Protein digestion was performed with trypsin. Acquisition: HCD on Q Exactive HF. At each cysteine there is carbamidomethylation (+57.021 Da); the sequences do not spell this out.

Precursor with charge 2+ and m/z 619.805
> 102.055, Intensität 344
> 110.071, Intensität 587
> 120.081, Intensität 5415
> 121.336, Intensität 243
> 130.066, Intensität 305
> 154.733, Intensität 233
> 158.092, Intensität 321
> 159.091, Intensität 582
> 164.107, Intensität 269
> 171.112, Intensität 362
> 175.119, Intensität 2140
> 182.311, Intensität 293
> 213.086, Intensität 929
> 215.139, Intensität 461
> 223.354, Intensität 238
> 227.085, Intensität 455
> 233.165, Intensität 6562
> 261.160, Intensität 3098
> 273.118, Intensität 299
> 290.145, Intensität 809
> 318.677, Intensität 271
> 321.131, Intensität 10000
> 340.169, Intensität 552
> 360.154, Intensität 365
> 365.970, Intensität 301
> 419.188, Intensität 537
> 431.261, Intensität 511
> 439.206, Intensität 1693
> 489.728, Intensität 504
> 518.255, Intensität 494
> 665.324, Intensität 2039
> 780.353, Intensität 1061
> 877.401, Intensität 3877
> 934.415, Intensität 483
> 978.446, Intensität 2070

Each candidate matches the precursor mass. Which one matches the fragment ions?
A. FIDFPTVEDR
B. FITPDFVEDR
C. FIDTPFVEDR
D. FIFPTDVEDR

B

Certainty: 99%
What each peak is:
| m/z | ion |
|---|---|
| 102.055 | E immonium |
| 120.081 | F immonium |
| 158.092 | y1-NH3 |
| 175.119 | y1 |
| 213.086 | internal PD |
| 215.139 | internal IT |
| 233.165 | a2 |
| 261.160 | b2 |
| 273.118 | y2-NH3 |
| 290.145 | y2 |
| 360.154 | internal PDF |
| 419.188 | y3 |
| 439.206 | y7²⁺ |
| 489.728 | y8²⁺ |
| 518.255 | y4 |
| 665.324 | y5 |
| 780.353 | y6 |
| 877.401 | y7 |
| 978.446 | y8 |